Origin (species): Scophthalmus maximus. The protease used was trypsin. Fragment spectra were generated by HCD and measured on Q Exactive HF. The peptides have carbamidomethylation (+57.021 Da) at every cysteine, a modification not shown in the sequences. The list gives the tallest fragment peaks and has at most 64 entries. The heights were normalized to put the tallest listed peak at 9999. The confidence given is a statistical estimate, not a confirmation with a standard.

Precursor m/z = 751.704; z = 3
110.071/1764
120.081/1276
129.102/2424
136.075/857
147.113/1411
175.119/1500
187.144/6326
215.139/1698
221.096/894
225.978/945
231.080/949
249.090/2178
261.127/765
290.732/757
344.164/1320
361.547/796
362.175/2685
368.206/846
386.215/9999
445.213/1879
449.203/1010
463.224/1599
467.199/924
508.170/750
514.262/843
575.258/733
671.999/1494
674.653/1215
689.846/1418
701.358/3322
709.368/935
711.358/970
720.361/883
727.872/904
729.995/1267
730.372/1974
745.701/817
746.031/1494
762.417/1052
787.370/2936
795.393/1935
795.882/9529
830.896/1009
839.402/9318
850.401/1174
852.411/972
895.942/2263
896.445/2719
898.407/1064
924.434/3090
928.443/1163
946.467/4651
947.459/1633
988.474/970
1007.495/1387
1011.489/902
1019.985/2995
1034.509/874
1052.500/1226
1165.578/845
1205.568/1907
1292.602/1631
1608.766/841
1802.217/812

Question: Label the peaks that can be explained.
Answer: Imm-H = 110.07 | y1 = 175.12 | a2 = 187.14 | b2 = 215.14 | internal M[Oxidation]T-CO = 221.10 | internal M[Oxidation]T-H2O = 231.08 | internal M[Oxidation]T = 249.09 | internal IM[Oxidation] = 261.13 | b3-H2O = 344.16 | b3 = 362.18 | y3-H2O = 368.21 | y3 = 386.22 | b4-H2O = 445.21 | b4 = 463.22 | y13++ = 689.85 | parent-CH4SO+++ = 730.37 | parent-H2O+++ = 745.70 | parent-NH3+++ = 746.03 | y8 = 787.37 | y15++ = 795.88 | y16-NH3++ = 830.90 | y16++ = 839.40 | y17++ = 895.94 | y17++ iso1 = 896.45 | y9 = 924.43 | y18++ = 946.47 | y19++ = 1019.99 | y11 = 1165.58

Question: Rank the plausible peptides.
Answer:
  TIM[Oxidation]TLSPDNVLQHGGATDPNR (very high)

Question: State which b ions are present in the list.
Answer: b2, b3 and b4.